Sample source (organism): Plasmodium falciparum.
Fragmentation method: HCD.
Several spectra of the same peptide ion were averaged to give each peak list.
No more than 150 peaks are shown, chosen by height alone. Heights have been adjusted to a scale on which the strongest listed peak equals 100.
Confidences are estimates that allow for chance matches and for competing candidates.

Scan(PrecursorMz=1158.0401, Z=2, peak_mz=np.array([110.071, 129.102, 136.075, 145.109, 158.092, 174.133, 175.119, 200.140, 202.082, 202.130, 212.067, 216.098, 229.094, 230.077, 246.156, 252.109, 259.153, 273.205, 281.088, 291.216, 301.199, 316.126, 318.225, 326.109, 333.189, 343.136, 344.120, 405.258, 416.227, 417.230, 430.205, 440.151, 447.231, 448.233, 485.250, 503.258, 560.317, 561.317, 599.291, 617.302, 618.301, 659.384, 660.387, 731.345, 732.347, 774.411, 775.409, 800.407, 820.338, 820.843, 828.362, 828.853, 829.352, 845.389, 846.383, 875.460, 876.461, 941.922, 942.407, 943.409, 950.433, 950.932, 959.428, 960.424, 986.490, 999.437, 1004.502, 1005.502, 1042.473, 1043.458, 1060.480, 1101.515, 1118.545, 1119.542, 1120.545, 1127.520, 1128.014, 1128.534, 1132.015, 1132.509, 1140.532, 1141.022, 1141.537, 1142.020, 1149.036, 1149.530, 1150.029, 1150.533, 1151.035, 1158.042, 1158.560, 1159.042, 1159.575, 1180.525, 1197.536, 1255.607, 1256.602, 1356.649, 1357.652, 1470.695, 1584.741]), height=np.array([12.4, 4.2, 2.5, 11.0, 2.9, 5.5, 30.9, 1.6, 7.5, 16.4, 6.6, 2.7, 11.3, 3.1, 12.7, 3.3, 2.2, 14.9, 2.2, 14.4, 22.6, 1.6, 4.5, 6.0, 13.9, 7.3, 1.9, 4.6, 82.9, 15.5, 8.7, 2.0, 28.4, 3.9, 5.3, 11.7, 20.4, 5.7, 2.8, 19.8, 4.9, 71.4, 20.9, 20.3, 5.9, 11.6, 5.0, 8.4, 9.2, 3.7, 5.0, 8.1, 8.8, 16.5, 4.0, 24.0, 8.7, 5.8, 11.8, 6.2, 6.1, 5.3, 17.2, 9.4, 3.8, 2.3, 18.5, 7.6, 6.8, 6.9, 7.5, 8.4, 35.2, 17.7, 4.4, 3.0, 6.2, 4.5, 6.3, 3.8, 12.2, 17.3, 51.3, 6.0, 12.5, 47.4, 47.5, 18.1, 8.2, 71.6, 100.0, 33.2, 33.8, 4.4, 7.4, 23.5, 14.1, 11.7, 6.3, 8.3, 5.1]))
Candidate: [iTRAQ4plex]-GVDSNNNNTHNETDVINSAR (near certain, 99%)
Formula: C88[13C]3H147N32[15N]O38
Calculated monoisotopic mass: 2314.0656 Da
Intensity explained: 82%
Stretches of unproven order: none
Annotation: prec++ M+1 (1158.56), b3+ (416.23), prec++ (1158.04), y6+ (659.38), prec-NH3++ M+1 (1150.03), prec-NH3++ (1149.53), y10+ (1118.55), y1+ (175.12), y4+ (447.23), y8+ (875.46), y11+ (1255.61), b2+ (301.20), y6+ M+1 (660.39), y5+ (560.32), b6+ (731.35), b5+ (617.30), y9+ (1004.50), prec-NH3++ M+2 (1150.53), y10+ M+1 (1119.54), b8+ (959.43), b7+ (845.39), b1+ (202.13), b3+ M+1 (417.23), a2+ (273.21), y11+ M+1 (1256.60), y3+ (333.19), y2+ (246.16), prec-H2O++ (1149.04), Imm-H (110.07), b8-NH3+ (942.41), b4+ (503.26), y12+ (1356.65), y7+ (774.41), int. NN (229.09), tag ion (145.11), b8+ M+1 (960.42), b14-NH3++ (820.34), b14++ M+1 (829.35), y8+ M+1 (876.46), y4-NH3+ (430.21), y10-NH3+ (1101.52), y13+ (1470.70), prec-NH3++ M+3 (1151.04), b14++ (828.85), y9+ M+1 (1005.50), b9+ (1060.48), int. SN (202.08), b10+ (1197.54), int. NNN (343.14), b9-NH3+ (1043.46), b9-H2O+ (1042.47), y12+ M+1 (1357.65), b8-NH3+ M+1 (943.41), y17++ (950.43), b6+ M+1 (732.35), y17-NH3++ (941.92), y5+ M+1 (561.32), a1+ (174.13), y17++ M+1 (950.93), b4-H2O+ (485.25), y14+ (1584.74), b7-NH3+ (828.36), y7+ M+1 (775.41), b5+ M+1 (618.30), y10+ M+2 (1120.55), b7+ M+1 (846.38), y4+ M+1 (448.23), y9-H2O+ (986.49), b14-NH3++ M+1 (820.84), int. HN (252.11), y1-NH3+ (158.09), int. NT (216.10), y18-NH3++ (999.44), int. SNN (316.13)